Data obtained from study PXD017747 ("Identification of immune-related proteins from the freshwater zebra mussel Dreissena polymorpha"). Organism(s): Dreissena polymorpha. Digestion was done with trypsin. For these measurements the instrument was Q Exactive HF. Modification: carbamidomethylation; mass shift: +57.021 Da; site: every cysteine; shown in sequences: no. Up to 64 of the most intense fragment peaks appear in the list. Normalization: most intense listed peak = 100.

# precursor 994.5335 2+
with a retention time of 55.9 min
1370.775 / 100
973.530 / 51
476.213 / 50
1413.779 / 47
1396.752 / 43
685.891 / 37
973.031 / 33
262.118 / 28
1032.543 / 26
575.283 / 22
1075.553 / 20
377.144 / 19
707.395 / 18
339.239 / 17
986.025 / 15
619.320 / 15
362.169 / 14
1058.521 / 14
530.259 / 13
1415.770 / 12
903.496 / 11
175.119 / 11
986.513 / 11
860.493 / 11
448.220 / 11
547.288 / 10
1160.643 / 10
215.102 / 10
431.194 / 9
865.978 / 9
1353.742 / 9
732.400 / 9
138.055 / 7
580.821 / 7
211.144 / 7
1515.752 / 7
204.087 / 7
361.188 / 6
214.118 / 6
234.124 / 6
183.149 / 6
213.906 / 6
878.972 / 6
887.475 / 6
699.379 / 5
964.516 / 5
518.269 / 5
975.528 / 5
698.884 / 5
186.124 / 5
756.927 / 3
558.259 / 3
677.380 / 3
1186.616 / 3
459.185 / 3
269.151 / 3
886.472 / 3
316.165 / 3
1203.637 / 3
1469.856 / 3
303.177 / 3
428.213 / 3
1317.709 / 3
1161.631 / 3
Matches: {"VDFNVPLK[Carbamyl]GDKITNTQR": "toss-up, 60%", "VDFNVPLKGDK[Carbamyl]ITNTQR": "long shot, 20%", "something else": "long shot, 20%"}
Same sequence; the site is what is uncertain.
Neutral mass: 1987.052 Da
Ions assigned for the first candidate: y1 at 175.12; b2 at 215.10; y2 at 303.18; internal FNV at 361.19; b3 at 362.17; internal DFN at 377.14; a4 at 448.22; b4-17 at 459.19; b4 at 476.21; y4 at 518.27; a5 at 547.29; b5-17 at 558.26; b5 at 575.28; y5 at 619.32; y12-17^2+ at 698.88; y12-17^2+ iso1 at 699.38; y12^2+ at 707.40; y6 at 732.40; y13^2+ at 756.93; y7 at 860.49; y15-17^2+ at 878.97; y15^2+ at 887.48; y8 at 975.53; prec-17^2+ at 986.03; y9 at 1032.54; y10-17 at 1186.62; y10 at 1203.64; y12-17 at 1396.75; y12 at 1413.78